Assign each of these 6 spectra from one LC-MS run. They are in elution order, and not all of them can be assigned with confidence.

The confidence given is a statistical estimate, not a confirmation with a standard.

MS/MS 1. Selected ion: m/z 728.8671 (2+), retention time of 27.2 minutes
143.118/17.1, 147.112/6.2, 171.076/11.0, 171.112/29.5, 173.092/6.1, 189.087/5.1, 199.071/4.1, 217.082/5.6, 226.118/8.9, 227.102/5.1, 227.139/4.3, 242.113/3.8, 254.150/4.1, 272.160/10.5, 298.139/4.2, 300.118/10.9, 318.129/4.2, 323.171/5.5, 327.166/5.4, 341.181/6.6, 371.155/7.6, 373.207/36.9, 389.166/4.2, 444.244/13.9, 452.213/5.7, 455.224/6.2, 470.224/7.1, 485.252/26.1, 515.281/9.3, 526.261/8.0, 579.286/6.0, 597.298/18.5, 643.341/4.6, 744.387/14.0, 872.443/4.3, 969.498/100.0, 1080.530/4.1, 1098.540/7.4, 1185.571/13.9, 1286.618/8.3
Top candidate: VATSEPQTQAAPEK
Probability: 99%
Other contenders: none
Mods: none | Bond coverage: 11 of 13 | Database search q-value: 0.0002 | Measured neutral mass: 1455.720 Da
Peak identities: [(143.118, "a2"), (147.112, "y1"), (171.076, "int(TS-H2O)"), (171.112, "b2"), (173.092, "int(AT)"), (189.087, "int(TS)"), (199.071, "int(SE-H2O)"), (217.082, "int(SE)"), (226.118, "int(PQ)"), (227.102, "int(EP)"), (254.150, "b3-H2O"), (272.160, "b3"), (298.139, "int(APE)"), (300.118, "int(TSE-H2O)"), (318.129, "int(TSE)"), (327.166, "int(PQT)"), (341.181, "b4-H2O"), (373.207, "y3"), (389.166, "int(ATSE)"), (444.244, "y4"), (455.224, "int(PQTQ)"), (470.224, "b5-H2O"), (485.252, "y9^2+"), (515.281, "y5"), (526.261, "int(PQTQA)"), (597.298, "int(PQTQAA)"), (643.341, "y6"), (744.387, "y7"), (872.443, "y8"), (969.498, "y9"), (1080.530, "y10-H2O"), (1098.540, "y10"), (1185.571, "y11"), (1286.618, "y12")]

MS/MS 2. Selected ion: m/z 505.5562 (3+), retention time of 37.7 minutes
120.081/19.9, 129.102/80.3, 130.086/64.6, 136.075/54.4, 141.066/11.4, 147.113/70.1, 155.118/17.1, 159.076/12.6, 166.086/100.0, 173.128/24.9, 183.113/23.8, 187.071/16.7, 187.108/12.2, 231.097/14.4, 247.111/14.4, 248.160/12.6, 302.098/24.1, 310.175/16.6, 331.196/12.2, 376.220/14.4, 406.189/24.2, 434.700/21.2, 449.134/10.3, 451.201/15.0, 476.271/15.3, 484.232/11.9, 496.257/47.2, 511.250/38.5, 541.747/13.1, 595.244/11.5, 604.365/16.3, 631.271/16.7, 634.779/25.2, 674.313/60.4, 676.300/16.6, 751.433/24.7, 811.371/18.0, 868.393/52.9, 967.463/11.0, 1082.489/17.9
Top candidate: VM(ox)GEDVGHYGGSYK
Probability: 99%
Other contenders: none
Mods: oxidation on M2 | Bond coverage: 9 of 13 | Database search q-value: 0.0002 | Measured neutral mass: 1513.647 Da
Peak identities: [(129.102, "y1-H2O"), (130.086, "y1-NH3"), (136.075, "imm(Y)"), (147.113, "y1"), (159.076, "int(GE-CO)"), (183.113, "b2-CH4SO"), (187.071, "int(GE)"), (247.111, "b2"), (302.098, "int(GED)"), (310.175, "y2"), (406.189, "y7^2+"), (434.700, "y8^2+"), (449.134, "int(M(ox)GED)"), (484.232, "y9^2+"), (511.250, "y5"), (541.747, "y10^2+"), (634.779, "y12^2+"), (674.313, "y6"), (811.371, "y7"), (868.393, "y8"), (967.463, "y9"), (1082.489, "y10")]

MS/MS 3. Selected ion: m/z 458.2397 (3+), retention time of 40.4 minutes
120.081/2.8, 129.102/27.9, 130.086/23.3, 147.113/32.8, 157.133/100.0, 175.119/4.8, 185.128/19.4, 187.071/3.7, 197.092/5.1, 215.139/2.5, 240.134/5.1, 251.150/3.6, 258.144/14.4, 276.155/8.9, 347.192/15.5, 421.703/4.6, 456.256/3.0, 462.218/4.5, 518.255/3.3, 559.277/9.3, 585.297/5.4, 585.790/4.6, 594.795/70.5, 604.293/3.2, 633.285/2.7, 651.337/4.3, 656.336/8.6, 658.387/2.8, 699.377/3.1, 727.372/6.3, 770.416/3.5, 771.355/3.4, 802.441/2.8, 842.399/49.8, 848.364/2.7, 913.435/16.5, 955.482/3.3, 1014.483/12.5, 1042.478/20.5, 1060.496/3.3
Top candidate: AIALRDEAADAEK
Probability: 99%
Other contenders: none
Mods: none | Bond coverage: 9 of 12 | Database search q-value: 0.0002 | Measured neutral mass: 1371.697 Da
Peak identities: [(129.102, "y1-H2O"), (130.086, "y1-NH3"), (147.113, "y1"), (157.133, "a2"), (185.128, "b2"), (187.071, "int(AD)"), (258.144, "y2-H2O"), (276.155, "y2"), (347.192, "y3"), (456.256, "int(ALRD)"), (462.218, "y4"), (559.277, "y10^2+"), (585.790, "y11-H2O^2+"), (594.795, "y11^2+"), (604.293, "y6"), (651.337, "y12^2+"), (848.364, "y8")]

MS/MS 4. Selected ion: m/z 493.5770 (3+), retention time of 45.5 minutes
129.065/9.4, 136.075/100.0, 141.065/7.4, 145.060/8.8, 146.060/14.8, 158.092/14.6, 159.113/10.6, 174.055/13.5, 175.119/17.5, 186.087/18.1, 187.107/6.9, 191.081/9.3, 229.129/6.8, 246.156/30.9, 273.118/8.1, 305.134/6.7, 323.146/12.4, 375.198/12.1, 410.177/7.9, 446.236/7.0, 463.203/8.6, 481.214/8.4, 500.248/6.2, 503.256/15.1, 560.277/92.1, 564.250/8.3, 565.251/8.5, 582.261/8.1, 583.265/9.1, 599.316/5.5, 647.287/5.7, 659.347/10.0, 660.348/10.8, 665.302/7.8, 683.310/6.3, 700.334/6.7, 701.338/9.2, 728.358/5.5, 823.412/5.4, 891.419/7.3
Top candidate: LSVASEYEVSHEK selected as M+1
Probability: 80%
Other contenders: none
Measured neutral mass: 1477.709 Da (M+1 peak)
Peak identities: [(136.075, "imm(Y)"), (500.248, "y4"), (599.316, "y5"), (728.358, "y6"), (891.419, "y7")]

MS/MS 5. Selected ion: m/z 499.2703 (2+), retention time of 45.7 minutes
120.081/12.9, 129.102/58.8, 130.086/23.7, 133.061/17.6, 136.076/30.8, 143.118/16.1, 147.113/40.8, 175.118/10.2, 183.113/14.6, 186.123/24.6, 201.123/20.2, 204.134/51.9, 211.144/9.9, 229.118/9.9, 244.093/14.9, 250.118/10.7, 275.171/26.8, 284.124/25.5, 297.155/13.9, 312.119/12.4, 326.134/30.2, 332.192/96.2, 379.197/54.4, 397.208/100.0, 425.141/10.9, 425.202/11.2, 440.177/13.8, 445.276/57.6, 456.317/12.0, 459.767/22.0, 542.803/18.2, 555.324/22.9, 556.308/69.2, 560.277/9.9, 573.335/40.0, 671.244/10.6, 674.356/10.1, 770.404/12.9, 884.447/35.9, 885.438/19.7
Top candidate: LDD(-h2o)VQIGAGK
Probability: 85%
Other contenders: LD(-h2o)DVQIGAGK (5%)
Mods: dehydration on D3 | Bond coverage: 9 of 9 | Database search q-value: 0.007 | Measured neutral mass: 996.526 Da
Peak identities (first sequence): [(129.102, "y1-H2O"), (130.086, "y1-NH3"), (147.113, "y1"), (186.123, "y2-H2O"), (201.123, "a2"), (204.134, "y2"), (229.118, "b2"), (275.171, "y3"), (312.119, "int(DD(-h2o)V)"), (326.134, "b3"), (332.192, "y4"), (397.208, "a4"), (425.202, "b4"), (440.177, "int(DD(-h2o)VQ)"), (445.276, "y5"), (556.308, "y6-NH3"), (573.335, "y6"), (884.447, "y9")]

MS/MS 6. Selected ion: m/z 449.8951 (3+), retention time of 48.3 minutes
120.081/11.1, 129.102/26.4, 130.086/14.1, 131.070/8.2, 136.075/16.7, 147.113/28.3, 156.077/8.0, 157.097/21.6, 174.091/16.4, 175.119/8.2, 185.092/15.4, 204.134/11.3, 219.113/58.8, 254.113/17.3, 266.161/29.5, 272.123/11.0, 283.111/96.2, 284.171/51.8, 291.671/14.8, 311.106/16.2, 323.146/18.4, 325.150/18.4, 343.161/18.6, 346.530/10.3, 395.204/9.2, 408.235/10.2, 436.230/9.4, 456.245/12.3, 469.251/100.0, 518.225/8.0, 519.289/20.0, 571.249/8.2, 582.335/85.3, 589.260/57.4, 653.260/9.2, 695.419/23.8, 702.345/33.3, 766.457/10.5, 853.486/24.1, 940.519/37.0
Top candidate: M(ox)YPSSALLGQHK
Probability: 99%
Other contenders: none
Mods: oxidation on M1 | Bond coverage: 9 of 11 | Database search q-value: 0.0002 | Measured neutral mass: 1346.663 Da
Peak identities: [(129.102, "y1-H2O"), (130.086, "y1-NH3"), (136.075, "imm(Y)"), (147.113, "y1"), (157.097, "int(PS-CO)"), (185.092, "int(PS)"), (254.113, "int(PSS-H2O)"), (266.161, "y2-H2O"), (272.123, "int(PSS)"), (283.111, "a2"), (284.171, "y2"), (291.671, "y5^2+"), (311.106, "b2"), (323.146, "int(GQH)"), (343.161, "int(PSSA)"), (346.530, "y10^3+"), (395.204, "y3-NH3"), (436.230, "int(LGQH)"), (456.245, "int(PSSAL)"), (469.251, "y4"), (518.225, "b5-CH4SO"), (519.289, "y10^2+"), (582.335, "y5"), (589.260, "b6-CH4SO"), (653.260, "b6"), (695.419, "y6"), (702.345, "b7-CH4SO"), (766.457, "y7"), (853.486, "y8"), (940.519, "y9")]

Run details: Source organism: Marchantia polymorpha. The peptides come from proteins digested with trypsin. The instrument in this experiment was Orbitrap Exploris 480; ions were fragmented by HCD.